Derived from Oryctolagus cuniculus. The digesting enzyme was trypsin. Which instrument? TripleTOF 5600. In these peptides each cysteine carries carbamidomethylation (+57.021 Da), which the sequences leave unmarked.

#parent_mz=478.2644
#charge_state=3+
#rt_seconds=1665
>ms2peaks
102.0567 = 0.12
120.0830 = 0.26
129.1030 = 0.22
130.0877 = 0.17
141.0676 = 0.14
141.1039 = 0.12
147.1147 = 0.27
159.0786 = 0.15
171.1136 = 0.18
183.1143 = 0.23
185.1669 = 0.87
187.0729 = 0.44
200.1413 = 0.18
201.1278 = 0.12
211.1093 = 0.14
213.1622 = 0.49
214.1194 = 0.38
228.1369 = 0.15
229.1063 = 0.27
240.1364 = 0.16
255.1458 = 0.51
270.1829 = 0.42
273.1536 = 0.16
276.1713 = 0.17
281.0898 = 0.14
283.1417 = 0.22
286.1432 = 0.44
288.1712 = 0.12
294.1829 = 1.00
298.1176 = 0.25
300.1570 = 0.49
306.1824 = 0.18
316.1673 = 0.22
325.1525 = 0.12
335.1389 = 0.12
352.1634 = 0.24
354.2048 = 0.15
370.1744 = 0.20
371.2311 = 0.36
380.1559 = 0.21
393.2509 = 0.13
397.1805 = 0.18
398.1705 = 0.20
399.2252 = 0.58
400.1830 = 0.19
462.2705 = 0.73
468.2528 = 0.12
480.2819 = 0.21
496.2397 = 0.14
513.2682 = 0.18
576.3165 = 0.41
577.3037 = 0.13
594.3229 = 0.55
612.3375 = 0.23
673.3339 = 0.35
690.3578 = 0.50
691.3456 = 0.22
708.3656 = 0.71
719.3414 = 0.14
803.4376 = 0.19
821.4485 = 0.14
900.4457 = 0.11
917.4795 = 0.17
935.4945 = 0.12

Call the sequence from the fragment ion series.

The precursor ion at m/z 478.2644 carries charge 3+, so its neutral mass is 1431.771 Da.

Stepping through the y ions from the C-terminus, beginning from water plus a proton (19.018):
y1 147.1147: +128.0969 = K
y2 294.1829: +147.0682 = F
y3 393.2509: +99.0680 = V
y4 480.2819: +87.0310 = S
y5 594.3229: +114.0410 = N
y6 708.3656: +114.0427 = N
y7 821.4485: +113.0829 = L/I
y8 935.4945: +114.0460 = N
Taking the last y ion from MH+ leaves 497.28 = an open gap

b ladder (N-terminus first), start = proton (1.007):
b2 213.1622: +212.1549 = maybe L/I + V; order not shown
b3 270.1829: +57.0207 = G
b4 399.2252: +129.0423 = E
b6 612.3375: +213.1123 = maybe G + R, or N + V; order not shown

Across the two ladders, b 399.2252 to the complement of y 935.4945: 99.07 = V

Partial sequence: [212.1549 Da]GEVNLNNSVFK. Read L as L or I.

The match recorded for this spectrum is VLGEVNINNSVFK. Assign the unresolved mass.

VL accounts for the 212.1549 gap (calc. 212.152).
Peptide mass: 1431.772 Da (calculated).

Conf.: confident
Fragment ions: y2 294.1829; a2 185.1669; y4-H2O 462.2705; y6 708.3656; b4 399.2252; y5 594.3229; y6-H2O 690.3578; internal LGE 300.1570; b2 213.1622; internal GE 187.0729; internal GEV 286.1432; b3 270.1829; y5-H2O 576.3165; internal VN 214.1194; a4 371.2311; y1 147.1147; F immonium 120.0830; b6 612.3375; y6-NH3 691.3456; y1-H2O 129.1030; y4 480.2819; y7-H2O 803.4376; internal GEVN 400.1830; internal NI-CO 200.1413; internal LG 171.1136; y8-H2O 917.4795; y2-H2O 276.1713; y1-NH3 130.0877; internal GE-CO 159.0786; internal NI 228.1369; y7 821.4485; y3 393.2509; y5-NH3 577.3037; y8^2 468.2528; E immonium 102.0567; y8 935.4945